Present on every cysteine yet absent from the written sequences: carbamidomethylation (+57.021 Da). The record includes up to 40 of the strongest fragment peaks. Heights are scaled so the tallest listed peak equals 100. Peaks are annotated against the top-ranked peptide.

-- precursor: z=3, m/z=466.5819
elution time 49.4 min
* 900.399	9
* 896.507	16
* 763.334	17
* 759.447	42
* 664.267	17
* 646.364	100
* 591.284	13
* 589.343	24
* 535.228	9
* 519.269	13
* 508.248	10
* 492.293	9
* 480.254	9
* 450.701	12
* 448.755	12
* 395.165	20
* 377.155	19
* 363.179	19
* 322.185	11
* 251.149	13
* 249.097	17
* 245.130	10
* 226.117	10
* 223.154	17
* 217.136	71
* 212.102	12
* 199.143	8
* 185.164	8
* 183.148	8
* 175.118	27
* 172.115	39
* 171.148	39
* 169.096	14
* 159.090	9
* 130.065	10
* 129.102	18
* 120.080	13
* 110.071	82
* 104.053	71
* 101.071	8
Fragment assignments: 175.12 = y1, 322.19 = y2, 492.29 = y4, 589.34 = y5, 646.36 = y6, 759.45 = y7, 896.51 = y8, 448.76 = y8²⁺, 245.13 = b2, 217.14 = a2, 169.10 = int PA, 223.15 = int HI-CO, 226.12 = int GPA, 251.15 = int HI, 377.16 = int EQH-H2O, 395.17 = int EQH, 508.25 = int LEQH, 101.07 = imm(Q), 104.05 = imm(M), 110.07 = imm(H), 120.08 = imm(F)
Top hit: MLEQHIGPAVFR
Certainty: 99%
Mods: none | Molecular formula: C63H100N18O16S | Calculated mass: 1396.7285 Da | Precursor mass error: -3.3 ppm | Intensity explained: 68% | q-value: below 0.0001 | Protein: Aminopeptidase (NITMOv2_0271, A0A0K2G701) | Position in protein: 447-458 | Protein's organism: Nitrospira moscoviensis
Likely co-fragmented peptide: VVPNKFPALHVEGDMGR, 4+, precursor 467.25. Ions: 199.14 = b2, 363.18 = y3, 535.23 = y5, 664.27 = y6, 763.33 = y7, 900.40 = y8

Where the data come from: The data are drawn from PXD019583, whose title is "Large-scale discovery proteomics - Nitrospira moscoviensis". The sample was prepared from Nitrospira moscoviensis. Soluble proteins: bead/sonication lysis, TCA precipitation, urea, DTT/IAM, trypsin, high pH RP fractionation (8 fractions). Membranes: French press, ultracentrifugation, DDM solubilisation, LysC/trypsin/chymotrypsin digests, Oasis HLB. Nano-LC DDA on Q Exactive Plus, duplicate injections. Conditions of this sample: run type: fraction series; strain: M-1; genome: NZ_CP011801.1; material: cells; medium: NOB mineral salts medium with nitrite; setting: membrane bioreactor, steady state; extract: soluble protein fraction, high pH reversed-phase fractionated; fraction: high pH fraction 6. Proteins were proteolysed with trypsin.